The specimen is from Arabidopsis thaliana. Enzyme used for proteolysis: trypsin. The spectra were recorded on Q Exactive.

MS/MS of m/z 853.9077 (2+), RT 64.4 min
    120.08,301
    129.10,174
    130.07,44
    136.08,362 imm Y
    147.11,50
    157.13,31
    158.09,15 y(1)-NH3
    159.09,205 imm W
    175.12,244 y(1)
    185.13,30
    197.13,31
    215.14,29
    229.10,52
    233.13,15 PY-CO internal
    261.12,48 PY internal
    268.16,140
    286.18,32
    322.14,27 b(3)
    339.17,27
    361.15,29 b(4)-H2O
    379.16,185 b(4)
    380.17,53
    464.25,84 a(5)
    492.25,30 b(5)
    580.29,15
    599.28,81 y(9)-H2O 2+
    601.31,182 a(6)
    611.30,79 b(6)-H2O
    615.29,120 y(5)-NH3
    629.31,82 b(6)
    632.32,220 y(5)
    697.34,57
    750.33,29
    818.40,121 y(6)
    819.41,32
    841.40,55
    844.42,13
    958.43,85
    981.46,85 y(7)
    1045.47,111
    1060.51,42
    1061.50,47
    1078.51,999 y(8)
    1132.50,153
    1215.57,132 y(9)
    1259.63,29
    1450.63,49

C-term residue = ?
R, arginine.

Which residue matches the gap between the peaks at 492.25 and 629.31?
The distance between the peaks is 137.06, which fits the residue mass of histidine (H), 137.06.

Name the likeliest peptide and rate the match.
TGYGIHPYWPSSWR (confidence 0.99)

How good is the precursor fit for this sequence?
A theoretical m/z of 853.9073 puts the error at +0.4 ppm.

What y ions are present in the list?
y1, y5, y6, y7, y8 and y9.